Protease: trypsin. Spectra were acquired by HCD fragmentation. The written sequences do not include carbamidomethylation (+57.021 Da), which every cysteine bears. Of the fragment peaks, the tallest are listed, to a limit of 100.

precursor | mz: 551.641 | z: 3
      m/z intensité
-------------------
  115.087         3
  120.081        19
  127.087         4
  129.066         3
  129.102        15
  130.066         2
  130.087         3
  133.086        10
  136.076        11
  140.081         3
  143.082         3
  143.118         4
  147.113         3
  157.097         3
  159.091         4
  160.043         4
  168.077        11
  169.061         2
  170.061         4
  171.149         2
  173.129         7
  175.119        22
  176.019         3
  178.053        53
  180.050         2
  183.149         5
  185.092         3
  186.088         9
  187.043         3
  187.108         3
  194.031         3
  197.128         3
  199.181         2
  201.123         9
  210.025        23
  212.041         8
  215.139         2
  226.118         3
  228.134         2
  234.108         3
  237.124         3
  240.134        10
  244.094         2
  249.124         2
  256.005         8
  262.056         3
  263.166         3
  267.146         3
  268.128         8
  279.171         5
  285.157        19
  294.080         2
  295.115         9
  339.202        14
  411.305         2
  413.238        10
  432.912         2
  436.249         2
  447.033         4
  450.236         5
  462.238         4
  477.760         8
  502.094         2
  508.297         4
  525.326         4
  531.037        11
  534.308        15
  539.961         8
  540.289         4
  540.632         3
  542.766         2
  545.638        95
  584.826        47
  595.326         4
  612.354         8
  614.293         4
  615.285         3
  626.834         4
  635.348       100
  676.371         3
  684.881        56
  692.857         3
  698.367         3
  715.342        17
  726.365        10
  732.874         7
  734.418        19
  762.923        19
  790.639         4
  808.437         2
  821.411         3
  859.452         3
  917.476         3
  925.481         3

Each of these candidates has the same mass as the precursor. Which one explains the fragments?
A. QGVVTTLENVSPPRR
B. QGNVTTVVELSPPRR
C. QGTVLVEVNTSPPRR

A, i.e. QGVVTTLENVSPPRR.

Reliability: 0.99
Fragment matches: 635.348 (y11++), 545.638 (prec-H2O+++), 684.881 (y12++), 584.826 (y10++), 175.119 (y1), 285.157 (b3), 762.923 (y14++), 734.418 (y13++), 534.308 (y9++), 129.102 (int GV-CO), 168.077 (b2-H2O), 413.238 (y7++), 186.088 (b2), 201.123 (int VT), 477.760 (y8++), 268.128 (b3-NH3), 612.354 (y5), 173.129 (int VT-CO), 525.326 (y4), 508.297 (y4-NH3), 626.834 (y11-NH3++), 595.326 (y5-NH3), 185.092 (int SP), 157.097 (int GV), 263.166 (y4++), 197.128 (int TL-H2O), 267.146 (b3-H2O), 676.371 (y12-NH3++), 187.108 (int VS), 808.437 (y7-NH3), 244.094 (int EN), 169.061 (b2-NH3), 215.139 (int TL)